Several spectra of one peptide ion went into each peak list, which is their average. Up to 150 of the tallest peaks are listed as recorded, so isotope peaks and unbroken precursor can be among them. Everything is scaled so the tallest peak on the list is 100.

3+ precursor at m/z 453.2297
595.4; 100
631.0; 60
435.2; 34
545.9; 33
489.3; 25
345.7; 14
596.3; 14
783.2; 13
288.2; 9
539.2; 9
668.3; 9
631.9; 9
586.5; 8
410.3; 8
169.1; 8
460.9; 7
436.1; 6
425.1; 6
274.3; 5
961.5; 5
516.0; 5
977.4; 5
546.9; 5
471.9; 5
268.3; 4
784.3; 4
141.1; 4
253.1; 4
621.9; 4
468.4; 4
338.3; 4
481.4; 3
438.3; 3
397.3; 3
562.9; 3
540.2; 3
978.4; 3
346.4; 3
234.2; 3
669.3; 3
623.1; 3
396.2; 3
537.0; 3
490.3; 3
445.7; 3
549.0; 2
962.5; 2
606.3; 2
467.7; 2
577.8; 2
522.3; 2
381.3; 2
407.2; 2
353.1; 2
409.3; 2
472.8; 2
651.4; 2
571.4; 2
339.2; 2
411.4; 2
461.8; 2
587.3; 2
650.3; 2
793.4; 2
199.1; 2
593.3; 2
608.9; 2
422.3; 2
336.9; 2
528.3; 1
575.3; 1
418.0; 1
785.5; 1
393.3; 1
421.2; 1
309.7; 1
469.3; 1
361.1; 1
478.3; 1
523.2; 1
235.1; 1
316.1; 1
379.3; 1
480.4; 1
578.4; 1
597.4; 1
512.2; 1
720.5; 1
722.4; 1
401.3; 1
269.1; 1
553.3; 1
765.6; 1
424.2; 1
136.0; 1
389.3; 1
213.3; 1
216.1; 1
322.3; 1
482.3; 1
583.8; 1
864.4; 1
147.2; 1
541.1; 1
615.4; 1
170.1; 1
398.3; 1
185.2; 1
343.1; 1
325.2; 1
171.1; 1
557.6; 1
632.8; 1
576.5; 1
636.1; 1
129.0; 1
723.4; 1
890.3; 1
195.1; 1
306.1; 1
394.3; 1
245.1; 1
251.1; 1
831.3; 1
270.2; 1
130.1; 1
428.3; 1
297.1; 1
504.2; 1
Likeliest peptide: PAVLGHDEAAYSK
Assignment confidence: almost certain
Mods: none
Calculated mass: 1356.6674 Da
Cleavages seen: 12 of 12
Organism: Escherichia coli
Order not shown by the fragments: none
Peak assignments: y2 = 234.2 | y5 = 539.2 | y6 = 668.3 | y7 = 783.2 | y8++ = 460.9 | y9 = 977.4 | y9++ = 489.3 | y10++ = 545.9 | y11++ = 595.4 | y12++ = 631.0 | b2 = 169.1 | b5 = 438.3 | b6++ = 288.2 | b7++ = 345.7 | b9++ = 445.7 | b10 = 961.5 | b10++ = 481.4 | b11++ = 562.9 | b12++ = 606.3 | y5-NH3 = 522.3 | y11-H2O++ = 586.5 | a2 = 141.1 | b8++ or a5 = 410.3 | y5 13C = 540.2 | y6 13C = 669.3 | y7 13C = 784.3 | b10 13C = 962.5 | y9 13C = 978.4

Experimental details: The sample material stems from Escherichia coli. The data were collected using CID fragmentation. Fragment tolerance: 0.5 m/z.